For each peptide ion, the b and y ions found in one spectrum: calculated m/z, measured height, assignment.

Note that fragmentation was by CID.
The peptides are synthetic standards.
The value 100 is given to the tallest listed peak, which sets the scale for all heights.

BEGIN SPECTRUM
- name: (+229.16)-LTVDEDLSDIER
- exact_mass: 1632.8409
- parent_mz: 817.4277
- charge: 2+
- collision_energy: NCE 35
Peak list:
304.162 , 2 (y2)
343.254 , 19 (b1)
417.246 , 51 (y3)
444.302 , 13 (b2)
532.273 , 4 (y4)
543.370 , 13 (b3)
619.305 , 6 (y5)
658.397 , 84 (b4)
732.389 , 100 (y6)
787.440 , 17 (b5)
847.416 , 13 (y7)
902.467 , 99 (b6)
976.458 , 58 (y8)
1015.551 , 9 (b7)
1091.485 , 17 (y9)
1102.583 , 6 (b8)
1190.554 , 14 (y10)
1217.610 , 59 (b9)
1291.601 , 31 (y11)
1330.694 , 7 (b10)
1459.737 , 19 (b11)
END SPECTRUM

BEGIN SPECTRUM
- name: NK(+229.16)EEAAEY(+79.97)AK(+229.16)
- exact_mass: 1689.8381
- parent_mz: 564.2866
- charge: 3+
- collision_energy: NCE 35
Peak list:
301.179 , 3 (b3^2+)
345.675 , 3 (y3^2+)
365.700 , 11 (b4^2+)
376.276 , 69 (y1)
401.219 , 96 (b5^2+)
410.196 , 85 (y4^2+)
436.737 , 38 (b6^2+)
445.715 , 80 (y5^2+)
447.313 , 84 (y2)
472.308 , 28 (b2)
481.233 , 45 (y6^2+)
501.259 , 73 (b7^2+)
545.755 , 55 (y7^2+)
601.351 , 22 (b3)
610.276 , 13 (y8^2+)
622.773 , 100 (b8^2+)
658.292 , 53 (b9^2+)
690.343 , 86 (y3)
730.393 , 30 (b4)
801.430 , 78 (b5)
819.385 , 15 (y4)
872.468 , 59 (b6)
890.422 , 16 (y5)
961.459 , 5 (y6)
END SPECTRUM

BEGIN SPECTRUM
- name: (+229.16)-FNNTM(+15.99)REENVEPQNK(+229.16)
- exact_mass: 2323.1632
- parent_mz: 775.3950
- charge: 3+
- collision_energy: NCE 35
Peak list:
358.219 , 11 (y4^2+)
634.301 , 22 (b8^2+)
715.430 , 100 (y4)
805.378 , 44 (b11^2+)
844.473 , 11 (y5)
1057.584 , 11 (y7)
END SPECTRUM

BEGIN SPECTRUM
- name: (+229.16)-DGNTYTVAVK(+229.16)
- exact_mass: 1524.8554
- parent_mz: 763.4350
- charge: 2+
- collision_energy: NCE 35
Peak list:
345.197 , 23 (b1)
373.752 , 2 (y5^2+)
376.276 , 85 (y1)
402.219 , 9 (b2)
475.344 , 50 (y2)
516.262 , 31 (b3)
546.381 , 100 (y3)
562.829 , 1 (y8^2+)
591.340 , 2 (y9^2+)
617.309 , 31 (b4)
645.450 , 39 (y4)
746.497 , 72 (y5)
780.373 , 36 (b5)
881.420 , 64 (b6)
909.561 , 51 (y6)
980.489 , 67 (b7)
1010.608 , 29 (y7)
1051.526 , 97 (b8)
1124.651 , 13 (y8)
1150.594 , 74 (b9)
1181.673 , 47 (y9)
END SPECTRUM

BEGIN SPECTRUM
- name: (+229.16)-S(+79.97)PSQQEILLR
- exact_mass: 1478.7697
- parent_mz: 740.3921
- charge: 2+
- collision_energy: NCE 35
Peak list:
288.203 , 2 (y2)
397.169 , 45 (b1)
401.287 , 7 (y3)
514.371 , 16 (y4)
542.311 , 2 (y9^2+)
643.414 , 6 (y5)
709.312 , 46 (b4)
771.472 , 9 (y6)
837.371 , 4 (b5)
899.531 , 5 (y7)
966.413 , 9 (b6)
986.563 , 3 (y8)
1079.497 , 6 (b7)
1083.616 , 100 (y9)
1192.581 , 4 (b8)
1305.665 , 6 (b9)
END SPECTRUM

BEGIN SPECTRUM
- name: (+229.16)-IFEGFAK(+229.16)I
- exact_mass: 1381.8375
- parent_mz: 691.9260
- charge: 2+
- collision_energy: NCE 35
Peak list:
343.254 , 36 (b1)
447.268 , 1 (y6^2+)
489.360 , 18 (y2)
490.323 , 26 (b2)
560.397 , 20 (y3)
619.365 , 50 (b3)
626.379 , 100 (b7^2+)
676.387 , 10 (b4)
707.465 , 10 (y4)
764.487 , 63 (y5)
823.455 , 17 (b5)
893.529 , 28 (y6)
894.492 , 27 (b6)
1040.598 , 85 (y7)
END SPECTRUM

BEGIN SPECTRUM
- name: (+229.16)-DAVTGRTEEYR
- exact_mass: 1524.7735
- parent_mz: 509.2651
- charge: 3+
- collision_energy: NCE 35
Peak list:
175.119 , 5 (y1)
338.182 , 58 (y2)
345.197 , 11 (b1)
349.161 , 1 (y5^2+)
415.240 , 14 (b6^2+)
416.234 , 13 (b2)
455.723 , 2 (y7^2+)
465.764 , 4 (b7^2+)
467.225 , 10 (y3)
515.303 , 9 (b3)
530.285 , 16 (b8^2+)
555.781 , 2 (y9^2+)
591.299 , 19 (y10^2+)
594.807 , 100 (b9^2+)
596.267 , 7 (y4)
616.350 , 5 (b4)
673.372 , 3 (b5)
676.338 , 25 (b10^2+)
697.315 , 13 (y5)
END SPECTRUM